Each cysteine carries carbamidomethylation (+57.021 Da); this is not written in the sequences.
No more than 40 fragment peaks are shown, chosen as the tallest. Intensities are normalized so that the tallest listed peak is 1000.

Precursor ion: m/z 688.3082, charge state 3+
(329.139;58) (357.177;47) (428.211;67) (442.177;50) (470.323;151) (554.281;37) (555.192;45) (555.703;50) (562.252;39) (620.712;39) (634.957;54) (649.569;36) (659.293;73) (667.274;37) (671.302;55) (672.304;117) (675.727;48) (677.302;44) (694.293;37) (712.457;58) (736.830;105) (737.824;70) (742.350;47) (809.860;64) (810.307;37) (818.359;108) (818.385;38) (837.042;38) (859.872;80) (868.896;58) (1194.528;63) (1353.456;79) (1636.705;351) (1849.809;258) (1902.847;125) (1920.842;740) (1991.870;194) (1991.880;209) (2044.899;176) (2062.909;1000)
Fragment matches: 470.323 is y4, 712.457 is y6 +LE, 554.281 is y9^2 +ND[Cation:Ca]Q, 736.830 is y12^2 +M[Oxidation]FA, 818.385 is y13^2 +Y, 1849.809 is y15 +DV, 1920.842 is y16 +A, 1991.880 is y17 +A, 329.139 is b4, 428.211 is b5 +V, 809.860 is y13-NH3^2, 1902.847 is y16-H2O
Call: AAADVYM[Oxidation]FANDQLEPLIK plus a calcium ion in place of two protons (+37.947 Da), site not determined
Confidence: 40%

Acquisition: Proteins were proteolysed with trypsin.